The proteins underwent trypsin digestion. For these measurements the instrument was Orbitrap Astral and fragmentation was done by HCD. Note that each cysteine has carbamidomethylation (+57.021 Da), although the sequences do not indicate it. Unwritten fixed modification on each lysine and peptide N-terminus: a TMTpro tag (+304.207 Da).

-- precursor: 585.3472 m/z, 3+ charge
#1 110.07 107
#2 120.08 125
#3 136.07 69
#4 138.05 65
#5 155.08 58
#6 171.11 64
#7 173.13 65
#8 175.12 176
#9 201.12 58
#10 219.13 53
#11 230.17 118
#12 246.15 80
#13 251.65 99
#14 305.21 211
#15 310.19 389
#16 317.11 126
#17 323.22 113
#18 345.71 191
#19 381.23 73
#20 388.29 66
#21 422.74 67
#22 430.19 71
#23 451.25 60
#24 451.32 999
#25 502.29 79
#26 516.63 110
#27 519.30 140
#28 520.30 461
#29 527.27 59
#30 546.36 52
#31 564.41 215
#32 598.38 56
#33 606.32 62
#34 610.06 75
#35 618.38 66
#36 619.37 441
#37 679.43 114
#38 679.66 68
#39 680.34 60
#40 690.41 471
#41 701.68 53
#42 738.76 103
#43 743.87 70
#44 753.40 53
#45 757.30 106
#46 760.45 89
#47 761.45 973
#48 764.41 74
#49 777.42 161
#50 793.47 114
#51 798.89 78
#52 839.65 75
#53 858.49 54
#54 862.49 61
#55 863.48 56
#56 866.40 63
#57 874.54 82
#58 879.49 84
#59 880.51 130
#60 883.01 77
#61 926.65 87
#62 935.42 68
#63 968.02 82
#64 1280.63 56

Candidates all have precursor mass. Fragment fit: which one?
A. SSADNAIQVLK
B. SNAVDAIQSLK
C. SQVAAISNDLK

Which one? C, SQVAAISNDLK.

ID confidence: confident, 99%
Peaks accounted for: 451.32 = y1 | 761.45 = b5 | 690.41 = b4 | 520.30 = b2 | 619.37 = b3 | 564.41 = y2 | 305.21 = cleaved tag | 880.51 = y5 | 317.11 = internal SND | 793.47 = y4 | 679.43 = y3 | 874.54 = b6 | 502.29 = b2-H2O | 430.19 = internal ISND | 173.13 = internal IS-CO | 171.11 = internal VA | 862.49 = y5-H2O | 201.12 = internal IS | 863.48 = y5-NH3